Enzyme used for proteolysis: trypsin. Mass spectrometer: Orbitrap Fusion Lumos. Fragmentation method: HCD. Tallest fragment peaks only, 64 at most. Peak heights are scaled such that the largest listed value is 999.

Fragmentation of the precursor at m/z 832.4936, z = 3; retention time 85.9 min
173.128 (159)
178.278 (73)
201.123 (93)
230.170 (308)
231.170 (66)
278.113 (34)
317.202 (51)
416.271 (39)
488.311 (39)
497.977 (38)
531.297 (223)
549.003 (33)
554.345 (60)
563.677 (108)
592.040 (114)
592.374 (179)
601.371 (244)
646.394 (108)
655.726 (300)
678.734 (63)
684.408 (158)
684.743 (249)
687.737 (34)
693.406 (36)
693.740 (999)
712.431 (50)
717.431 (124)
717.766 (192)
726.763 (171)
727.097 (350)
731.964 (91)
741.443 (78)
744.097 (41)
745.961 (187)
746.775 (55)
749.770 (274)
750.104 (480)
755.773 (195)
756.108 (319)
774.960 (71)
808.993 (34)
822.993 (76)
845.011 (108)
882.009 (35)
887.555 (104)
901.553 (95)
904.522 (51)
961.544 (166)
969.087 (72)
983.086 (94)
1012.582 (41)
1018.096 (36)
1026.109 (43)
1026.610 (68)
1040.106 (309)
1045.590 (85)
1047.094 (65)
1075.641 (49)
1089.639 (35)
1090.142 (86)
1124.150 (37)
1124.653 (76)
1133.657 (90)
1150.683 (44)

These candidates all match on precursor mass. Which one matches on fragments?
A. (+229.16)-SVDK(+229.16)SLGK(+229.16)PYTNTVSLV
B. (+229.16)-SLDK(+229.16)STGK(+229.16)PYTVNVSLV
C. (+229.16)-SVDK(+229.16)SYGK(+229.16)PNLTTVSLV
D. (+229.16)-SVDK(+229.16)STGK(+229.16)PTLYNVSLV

D ((+229.16)-SVDK(+229.16)STGK(+229.16)PTLYNVSLV). Count of matched b and y ions: 8 for A, 6 for B, 8 for C and 12 for D.

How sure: high
What each peak is:
ion	m/z
y16^3+	727.097
b13^2+	1040.106
intact tag	230.170
b3	531.297
b8^2+	745.961
b10^2+	845.011
b11^2+	901.553
b12^2+	983.086
b7	1133.657
y16^2+	1090.142
b15-NH3^2+	1124.653
y2	231.170
b1	317.202
b2	416.271
b15-H2O^2+	1124.150
b14^2+	1089.639